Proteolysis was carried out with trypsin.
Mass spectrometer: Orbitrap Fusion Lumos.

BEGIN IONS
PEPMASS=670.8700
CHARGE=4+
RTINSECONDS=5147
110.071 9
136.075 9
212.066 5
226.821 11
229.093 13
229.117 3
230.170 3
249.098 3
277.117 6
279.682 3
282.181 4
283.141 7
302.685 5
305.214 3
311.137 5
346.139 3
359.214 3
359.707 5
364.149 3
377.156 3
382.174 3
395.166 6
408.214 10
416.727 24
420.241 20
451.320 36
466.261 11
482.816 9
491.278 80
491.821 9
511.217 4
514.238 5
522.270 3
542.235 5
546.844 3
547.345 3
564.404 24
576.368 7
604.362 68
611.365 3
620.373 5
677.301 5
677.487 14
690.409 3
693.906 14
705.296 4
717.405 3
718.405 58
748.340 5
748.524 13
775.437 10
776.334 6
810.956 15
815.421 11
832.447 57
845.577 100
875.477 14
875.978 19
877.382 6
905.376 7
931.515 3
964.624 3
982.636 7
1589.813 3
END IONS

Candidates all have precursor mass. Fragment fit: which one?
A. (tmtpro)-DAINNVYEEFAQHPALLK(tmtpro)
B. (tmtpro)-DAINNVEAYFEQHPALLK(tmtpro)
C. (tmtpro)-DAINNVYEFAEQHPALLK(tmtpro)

Pick B, (tmtpro)-DAINNVEAYFEQHPALLK(tmtpro).

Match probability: 99%
Identified fragments:
110.071 imm(H)
136.075 imm(Y)
229.093 int(NN)
229.117 int(VE)
277.117 int(FE)
282.181 int(PAL)
283.141 int(YF-CO)
305.214 intact tag
311.137 int(YF)
346.139 int(EAY-H2O)
364.149 int(EAY)
377.156 int(EQH-H2O)
382.174 int(AYF)
395.166 int(EQH)
420.241 b1
451.320 y1
491.278 b2
491.821 y6(2+)
511.217 int(EAYF)
542.235 int(FEQH)
564.404 y2
576.368 a3
604.362 b3
611.365 y8-H2O(2+)
620.373 y8(2+)
677.487 y3
690.409 a4
693.906 y9(2+)
718.405 b4
748.524 y4
775.437 y10(2+)
810.956 y11(2+)
815.421 b5-NH3
832.447 b5
845.577 y5
875.477 y12(2+)
875.978 y12(2+) 13C
931.515 b6
982.636 y6